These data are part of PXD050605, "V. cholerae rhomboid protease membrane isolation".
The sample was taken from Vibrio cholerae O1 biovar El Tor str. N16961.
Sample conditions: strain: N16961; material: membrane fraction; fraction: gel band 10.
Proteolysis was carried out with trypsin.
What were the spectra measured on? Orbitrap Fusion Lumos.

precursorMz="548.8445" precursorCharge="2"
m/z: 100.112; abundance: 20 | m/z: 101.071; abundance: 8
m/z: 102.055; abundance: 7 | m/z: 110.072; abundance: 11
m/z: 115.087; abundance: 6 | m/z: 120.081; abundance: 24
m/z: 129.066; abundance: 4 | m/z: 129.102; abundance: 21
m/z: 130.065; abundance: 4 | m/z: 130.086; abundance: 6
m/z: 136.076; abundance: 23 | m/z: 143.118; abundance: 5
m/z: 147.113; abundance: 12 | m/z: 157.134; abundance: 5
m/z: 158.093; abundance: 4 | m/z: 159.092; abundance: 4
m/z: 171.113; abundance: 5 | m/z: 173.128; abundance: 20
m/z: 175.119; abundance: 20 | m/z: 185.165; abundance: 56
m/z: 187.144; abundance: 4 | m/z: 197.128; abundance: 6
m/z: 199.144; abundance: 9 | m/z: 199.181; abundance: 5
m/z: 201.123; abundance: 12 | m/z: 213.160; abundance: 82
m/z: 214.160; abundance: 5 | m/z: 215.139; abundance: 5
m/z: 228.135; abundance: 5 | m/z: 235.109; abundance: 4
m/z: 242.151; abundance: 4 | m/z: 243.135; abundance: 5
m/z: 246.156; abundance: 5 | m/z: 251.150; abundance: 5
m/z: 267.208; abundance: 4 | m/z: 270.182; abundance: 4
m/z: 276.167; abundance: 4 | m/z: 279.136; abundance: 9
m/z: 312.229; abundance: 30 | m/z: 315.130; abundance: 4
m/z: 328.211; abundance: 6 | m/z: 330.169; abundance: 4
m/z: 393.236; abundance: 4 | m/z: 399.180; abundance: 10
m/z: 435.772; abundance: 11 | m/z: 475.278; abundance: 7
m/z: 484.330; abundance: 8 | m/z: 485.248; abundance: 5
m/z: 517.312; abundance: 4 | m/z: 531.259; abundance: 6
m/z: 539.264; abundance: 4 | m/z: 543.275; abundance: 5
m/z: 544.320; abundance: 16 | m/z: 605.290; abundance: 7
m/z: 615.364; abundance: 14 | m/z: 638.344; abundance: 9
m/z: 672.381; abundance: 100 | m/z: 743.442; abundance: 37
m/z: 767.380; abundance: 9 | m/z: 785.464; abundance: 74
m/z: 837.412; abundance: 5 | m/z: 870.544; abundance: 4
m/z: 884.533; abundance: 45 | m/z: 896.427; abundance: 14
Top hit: VLVLGAGQLAR
Probability: 99%
Mods: none
Molecular formula: C49H89N15O13
Precursor mass error: -1.8 ppm
Intensity explained: 54%
Stretches of unproven order: V1-L2, G7-L9
Peak labels: 672.381 = y7; 213.160 = b2; 785.464 = y8; 185.165 = a2; 884.533 = y9; 312.229 = b3; 175.119 = y1; 544.320 = y5; 615.364 = y6; 101.071 = imm Q; 171.113 = internal LG; 143.118 = internal LG-CO; 246.156 = y2; 270.182 = internal VLG; 242.151 = internal QL; 393.236 = y8++; 158.093 = y1-NH3; 129.066 = internal GA